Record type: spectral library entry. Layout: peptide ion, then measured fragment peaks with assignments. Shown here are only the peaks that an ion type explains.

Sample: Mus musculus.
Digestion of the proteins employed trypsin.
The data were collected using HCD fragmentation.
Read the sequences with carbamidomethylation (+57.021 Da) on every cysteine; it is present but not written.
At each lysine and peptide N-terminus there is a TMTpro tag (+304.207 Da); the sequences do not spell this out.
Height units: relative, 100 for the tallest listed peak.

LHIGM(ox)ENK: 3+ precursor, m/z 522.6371
205.06, 6 "GM(ox) internal"
278.18, 57 "b2(2+)"
305.21, 11 "whole tag"
334.73, 10 "b3(2+)"
363.24, 33 "b4(2+)"
390.30, 7 "a1"
418.30, 47 "b1"
421.22, 5 "y4(2+)"
436.75, 19 "b5(2+)"
451.32, 33 "y1"
474.28, 7 "y6-CH4SO(2+)"
501.28, 12 "b6(2+)"
501.30, 100 "p-CH4SO(3+)"
506.28, 9 "y6(2+)"
516.63, 15 "p-H2O(3+)"
527.36, 16 "a2"
542.81, 5 "y7-CH4SO(2+)"
548.34, 4 "y2-NH3"
555.36, 98 "b2"
558.30, 8 "b7(2+)"
565.36, 44 "y2"
574.81, 6 "y7(2+)"
640.45, 5 "a3"
668.44, 16 "b3"
676.40, 7 "y3-H2O"
694.41, 37 "y3"
725.46, 9 "b4"
777.45, 12 "y4-CH4SO"
834.47, 41 "y5-CH4SO"
841.44, 7 "y4"
898.46, 29 "y5"
947.55, 5 "y6-CH4SO"
1011.55, 4 "y6"
Confidence: near certain, 99%

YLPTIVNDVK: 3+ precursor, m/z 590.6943
171.11, 1 "PT-CO internal"
181.10, 8 "PT-H2O internal"
185.16, 2 "IV-CO internal"
199.11, 2 "PT internal"
202.08, 2 "ND-CO internal"
213.16, 2 "IV internal"
214.12, 4 "VN internal"
230.08, 8 "ND internal"
305.21, 4 "whole tag"
329.15, 11 "VND internal"
381.23, 9 "y4-H2O(2+)"
390.23, 5 "y4(2+)"
440.28, 2 "a1"
451.32, 81 "y1"
468.28, 19 "b1"
550.39, 36 "y2"
553.37, 2 "a2"
581.36, 58 "b2"
640.33, 2 "PTIVND internal"
665.42, 25 "y3"
751.47, 3 "a4"
761.45, 50 "b4-H2O"
779.46, 100 "b4"
861.50, 6 "y5-NH3"
864.55, 6 "a5"
874.54, 9 "b5-H2O"
878.53, 10 "y5"
892.55, 42 "b5"
991.61, 9 "b6"
1220.69, 2 "b8"
Confidence: near certain, 99%